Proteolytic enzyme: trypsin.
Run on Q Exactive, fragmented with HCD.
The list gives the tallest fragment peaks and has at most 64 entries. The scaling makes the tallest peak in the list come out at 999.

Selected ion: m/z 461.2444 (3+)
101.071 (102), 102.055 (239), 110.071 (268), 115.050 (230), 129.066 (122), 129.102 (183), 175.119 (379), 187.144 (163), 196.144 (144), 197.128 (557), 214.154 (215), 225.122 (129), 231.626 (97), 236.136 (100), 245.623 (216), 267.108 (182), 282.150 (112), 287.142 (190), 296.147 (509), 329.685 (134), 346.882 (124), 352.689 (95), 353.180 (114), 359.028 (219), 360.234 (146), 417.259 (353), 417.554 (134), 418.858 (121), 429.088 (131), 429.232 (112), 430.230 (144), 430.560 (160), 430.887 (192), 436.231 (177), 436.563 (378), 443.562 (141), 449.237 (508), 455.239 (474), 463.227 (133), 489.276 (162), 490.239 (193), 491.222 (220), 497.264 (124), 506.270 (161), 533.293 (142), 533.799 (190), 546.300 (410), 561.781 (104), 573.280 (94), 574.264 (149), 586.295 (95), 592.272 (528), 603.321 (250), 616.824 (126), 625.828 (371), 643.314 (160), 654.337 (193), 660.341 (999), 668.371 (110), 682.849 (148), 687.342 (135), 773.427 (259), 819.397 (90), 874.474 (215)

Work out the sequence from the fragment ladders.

Precursor m/z 461.2444 at 3+ works out to 1380.711 Da neutral mass.

Beginning at water plus a proton (19.018), read the y ions from the C-terminus:
y1 175.119: +156.101 = R
y ion 417.259: +242.140 = maybe E + L/I, or K + N; order not shown
y ion 546.300: +129.041 = E
y ion 660.341: +114.041 = N
y ion 773.427: +113.086 = L/I
y ion 874.474: +101.047 = T
From the last y ion to the intact peptide (MH+): 507.24 = residues not identified by this step

Result: [507.24]TLNE[242.140]R, incomplete where a mass is shown. Mass does not tell L from I, so L stands for either.

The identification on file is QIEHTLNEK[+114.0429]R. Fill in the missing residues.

507.24 Da is QIEH, whose residues add up to 507.244.
242.140 Da is K[+114.0429], whose residues add up to 242.138.
Calculated mass 1380.711 Da; observed 1380.711 Da.

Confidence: 0.99
Identified fragments:
660.341,y4
592.272,b5-NH3
296.147,b5-H2O++
455.239,precursor-H2O+++
546.300,y3
175.119,y1
417.259,y2
110.071,imm(H)
773.427,y5
102.055,imm(E)
491.222,b4-NH3
245.623,b4-H2O++
214.154,a2
874.474,y6
490.239,b4-H2O
267.108,int EH
506.270,y7++
643.314,y4-NH3
225.122,b2-NH3
497.264,y7-H2O++
353.180,b3-H2O
429.232,y6-NH3++
561.781,y8-H2O++
101.071,a1
352.689,b6-H2O++
819.397,b7-NH3